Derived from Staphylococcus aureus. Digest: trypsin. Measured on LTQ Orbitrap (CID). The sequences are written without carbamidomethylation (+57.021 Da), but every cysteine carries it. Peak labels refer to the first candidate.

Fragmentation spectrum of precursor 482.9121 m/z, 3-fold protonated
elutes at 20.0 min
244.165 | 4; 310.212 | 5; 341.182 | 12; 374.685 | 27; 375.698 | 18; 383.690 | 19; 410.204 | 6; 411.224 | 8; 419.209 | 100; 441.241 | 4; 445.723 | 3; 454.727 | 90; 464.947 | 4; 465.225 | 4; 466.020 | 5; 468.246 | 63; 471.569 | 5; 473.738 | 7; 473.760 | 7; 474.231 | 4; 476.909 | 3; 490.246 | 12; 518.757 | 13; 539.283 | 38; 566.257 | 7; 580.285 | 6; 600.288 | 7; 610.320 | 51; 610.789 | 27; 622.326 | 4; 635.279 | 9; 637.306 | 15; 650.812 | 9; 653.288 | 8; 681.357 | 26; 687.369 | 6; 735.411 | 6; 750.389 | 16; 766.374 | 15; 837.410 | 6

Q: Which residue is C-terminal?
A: Lysine (K).

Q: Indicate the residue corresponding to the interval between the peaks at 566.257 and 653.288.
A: The distance between the peaks is 87.031, which fits the residue mass of serine (S), 87.032.

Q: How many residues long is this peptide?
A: Peptide length = 14 residues.

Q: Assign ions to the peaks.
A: [(411.22, "y3"), (468.25, "y4"), (539.28, "y5"), (610.32, "y6"), (681.36, "y7"), (341.18, "y7 2+"), (441.24, "y9 2+"), (566.26, "b5"), (653.29, "b6"), (766.37, "b7"), (383.69, "b7 2+"), (837.41, "b8"), (419.21, "b8 2+"), (454.73, "b9 2+"), (490.25, "b10 2+"), (518.76, "b11 2+"), (600.29, "b12 2+"), (650.81, "b13 2+"), (635.28, "b6-H2O"), (374.69, "b7-H2O 2+"), (410.20, "b8-H2O 2+"), (445.72, "b9-H2O 2+"), (476.91, "parent-H2O 3+")]

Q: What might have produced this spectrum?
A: {"HEEVASLAAAGYTK": "99%"}

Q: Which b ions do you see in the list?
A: b5, b6, b7, b8, b9, b10, b11, b12 and b13.